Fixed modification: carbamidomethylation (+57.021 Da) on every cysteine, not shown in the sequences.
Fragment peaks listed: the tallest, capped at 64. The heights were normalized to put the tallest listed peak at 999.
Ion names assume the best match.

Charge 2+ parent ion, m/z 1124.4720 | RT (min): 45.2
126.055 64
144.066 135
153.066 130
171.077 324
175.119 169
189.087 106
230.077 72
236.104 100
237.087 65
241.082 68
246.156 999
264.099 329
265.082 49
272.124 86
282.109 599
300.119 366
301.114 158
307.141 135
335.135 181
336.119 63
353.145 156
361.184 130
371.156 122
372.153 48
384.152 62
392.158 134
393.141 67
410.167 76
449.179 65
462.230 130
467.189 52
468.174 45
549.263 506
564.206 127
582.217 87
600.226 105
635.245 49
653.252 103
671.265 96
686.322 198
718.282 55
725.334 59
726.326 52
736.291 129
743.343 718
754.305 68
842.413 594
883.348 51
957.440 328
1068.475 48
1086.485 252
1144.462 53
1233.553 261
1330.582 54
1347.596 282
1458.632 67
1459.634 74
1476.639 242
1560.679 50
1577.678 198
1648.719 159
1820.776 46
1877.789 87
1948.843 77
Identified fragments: 144.066 [a1]; 171.077 [int. ST-H2O]; 175.119 [y1]; 189.087 [int. ST]; 230.077 [int. GGD]; 246.156 [y2]; 272.124 [a2]; 282.109 [b2-H2O]; 300.119 [b2]; 301.114 [int. AGGD]; 353.145 [b3-H2O]; 361.184 [y3]; 371.156 [b3]; 410.167 [b4-H2O]; 462.230 [y4]; 467.189 [b5-H2O]; 468.174 [b5-NH3]; 549.263 [y5]; 582.217 [b6-H2O]; 600.226 [b6]; 653.252 [b7-H2O]; 671.265 [b7]; 686.322 [y6]; 725.334 [y7-H2O]; 743.343 [y7]; 754.305 [b8-H2O]; 842.413 [y8]; 883.348 [b9-H2O]; 957.440 [y9]; 1068.475 [y10-H2O]; 1086.485 [y10]; 1144.462 [b11-H2O]; 1233.553 [y11]; 1347.596 [y12]; 1458.632 [y13-H2O]; 1459.634 [y13-H2O 13C]; 1476.639 [y13]; 1577.678 [y14]; 1648.719 [y15]; 1820.776 [y17]; 1877.789 [y18]; 1948.843 [y19]
Hits:
  (ac)-EQAGGDATENFEDVGHSTDAR (confident)
PTMs: acetylation on the N-terminus | Chemical formula: C90H134N28O40 | Theoretical neutral mass: 2246.9312 Da | Mass error: -0.8 ppm | Intensity explained: 80% | Cleavages seen: 18 of 20 | Neutral mass: 2246.929 Da | Order taken from the database: E1-Q2, G5-D6

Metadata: Sample origin: Homo sapiens. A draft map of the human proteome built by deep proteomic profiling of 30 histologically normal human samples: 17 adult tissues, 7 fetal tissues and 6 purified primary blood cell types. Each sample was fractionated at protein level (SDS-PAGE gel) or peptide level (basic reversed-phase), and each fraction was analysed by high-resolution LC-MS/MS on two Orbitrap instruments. Recorded for this sample: clinical group: histologically normal; time: adult; material: liver; extract: SDS-PAGE gel protein fractionation; method: gel fractionation, LTQ Orbitrap Elite; fraction: 20. Proteins were cut into peptides with trypsin. Dissociation method: HCD.